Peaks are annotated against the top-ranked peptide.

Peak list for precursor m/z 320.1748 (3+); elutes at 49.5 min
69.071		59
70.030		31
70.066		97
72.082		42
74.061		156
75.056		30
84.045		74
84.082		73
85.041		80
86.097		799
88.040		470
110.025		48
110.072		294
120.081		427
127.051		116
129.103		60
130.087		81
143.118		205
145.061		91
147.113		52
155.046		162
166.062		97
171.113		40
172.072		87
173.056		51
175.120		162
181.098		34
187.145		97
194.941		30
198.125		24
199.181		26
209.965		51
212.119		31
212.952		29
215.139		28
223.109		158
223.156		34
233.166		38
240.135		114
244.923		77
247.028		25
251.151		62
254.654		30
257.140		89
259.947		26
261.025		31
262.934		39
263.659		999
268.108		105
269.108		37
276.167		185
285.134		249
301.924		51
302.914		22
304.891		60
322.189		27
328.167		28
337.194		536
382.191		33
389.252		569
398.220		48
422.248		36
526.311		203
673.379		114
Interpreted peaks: 175.120 [y1 +R], 276.167 [y2 +T], 389.252 [y3 +L], 526.311 [y4 +H], 263.659 [y4++], 673.379 [y5 +F], 337.194 [y5++], 422.248 [y7++ +GI], 173.056 [b2 +DG], 254.654 [y4-H2O++], 155.046 [b2-H2O], 88.040 [a1], 145.061 [a2], 143.118 [int. GI-CO], 171.113 [int. GI], 187.145 [int. LT-CO], 215.139 [int. LT], 223.156 [int. HL-CO], 251.151 [int. HL], 257.140 [int. FH-CO], 285.134 [int. FH], 398.220 [int. IFH], 74.061 [imm T], 86.097 [imm L/I], 110.072 [imm H], 120.081 [imm F]
Leading candidate: DGIFHLTR 0.99
Modified residues: none; Theoretical neutral mass: 957.5032 Da; Precursor mass error: -0.7 ppm; Explained intensity: 74%; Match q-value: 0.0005; Protein match: Obg-like ATPase 1 (OLA1, Q9NTK5); Precursor neutral mass: 957.503 Da; Peptide ends: one end was not made by the enzyme; Order not fixed by the main ion series: none

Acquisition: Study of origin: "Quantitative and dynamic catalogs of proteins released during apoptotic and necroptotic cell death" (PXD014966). Taxonomy: Homo sapiens. The protein sample was treated with trypsin for digestion. Method used for fragmentation: HCD.